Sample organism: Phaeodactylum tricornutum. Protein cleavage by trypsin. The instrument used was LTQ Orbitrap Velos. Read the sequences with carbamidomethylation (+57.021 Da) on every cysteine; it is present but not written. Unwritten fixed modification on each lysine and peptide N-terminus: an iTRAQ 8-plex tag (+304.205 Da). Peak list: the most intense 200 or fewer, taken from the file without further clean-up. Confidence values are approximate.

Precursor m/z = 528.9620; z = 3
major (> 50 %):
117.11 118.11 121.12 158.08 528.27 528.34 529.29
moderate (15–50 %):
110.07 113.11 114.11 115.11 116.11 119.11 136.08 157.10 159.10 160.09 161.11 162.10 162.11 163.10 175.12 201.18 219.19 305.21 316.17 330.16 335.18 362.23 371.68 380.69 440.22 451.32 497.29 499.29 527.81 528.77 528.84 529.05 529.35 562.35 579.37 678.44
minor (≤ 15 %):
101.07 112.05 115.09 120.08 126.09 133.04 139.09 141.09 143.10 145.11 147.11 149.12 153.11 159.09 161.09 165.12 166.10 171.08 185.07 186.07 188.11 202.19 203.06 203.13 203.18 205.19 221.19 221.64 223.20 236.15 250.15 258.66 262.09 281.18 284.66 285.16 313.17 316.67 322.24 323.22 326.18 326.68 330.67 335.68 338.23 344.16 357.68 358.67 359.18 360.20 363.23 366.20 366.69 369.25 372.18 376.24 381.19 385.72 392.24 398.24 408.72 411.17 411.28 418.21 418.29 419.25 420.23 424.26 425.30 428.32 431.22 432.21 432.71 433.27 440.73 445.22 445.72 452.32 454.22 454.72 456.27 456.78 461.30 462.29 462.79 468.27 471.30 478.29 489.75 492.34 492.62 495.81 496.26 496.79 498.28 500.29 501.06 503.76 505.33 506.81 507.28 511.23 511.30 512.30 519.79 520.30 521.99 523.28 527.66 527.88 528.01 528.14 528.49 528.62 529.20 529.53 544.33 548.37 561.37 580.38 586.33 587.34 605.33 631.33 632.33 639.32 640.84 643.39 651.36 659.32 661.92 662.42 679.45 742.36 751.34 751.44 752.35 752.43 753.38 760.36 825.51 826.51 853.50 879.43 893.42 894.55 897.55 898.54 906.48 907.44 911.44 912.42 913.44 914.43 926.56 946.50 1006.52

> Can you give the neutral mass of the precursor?
1583.864 Da, obtained as 3 × (m/z − 1.00728).

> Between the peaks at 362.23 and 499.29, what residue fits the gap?
The two peaks differ by 137.06; this matches histidine (H), residue mass 137.06.

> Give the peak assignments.
451.32	y1
579.37	y2
678.44	y3
825.51	y4
926.56	y5
362.23	b1
499.29	b2
250.15	b2²⁺
659.32	b3
330.16	b3²⁺
380.69	b4²⁺
907.44	b5
454.22	b5²⁺
503.76	b6²⁺
561.37	y2-H2O
562.35	y2-NH3
742.36	b4-H2O
371.68	b4-H2O²⁺
445.22	b5-H2O²⁺
471.30	a2
631.33	a3
523.28	parent-NH3³⁺
101.07	immonium Q
110.07	immonium H
133.04	immonium C(cam)
305.21	intact tag
113.11	tag reporter
114.11	tag reporter
115.11	tag reporter
116.11	tag reporter
117.11	tag reporter
118.11	tag reporter
119.11	tag reporter
121.12	tag reporter
330.67	b3²⁺ iso1
363.23	b1 iso1
372.18	b4-H2O²⁺ iso1
381.19	b4²⁺ iso1
445.72	b5-H2O²⁺ iso1
452.32	y1 iso1
500.29	b2 iso1
679.45	y3 iso1
826.51	y4 iso1

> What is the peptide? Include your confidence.
GHCTFVQK (confidence 0.99)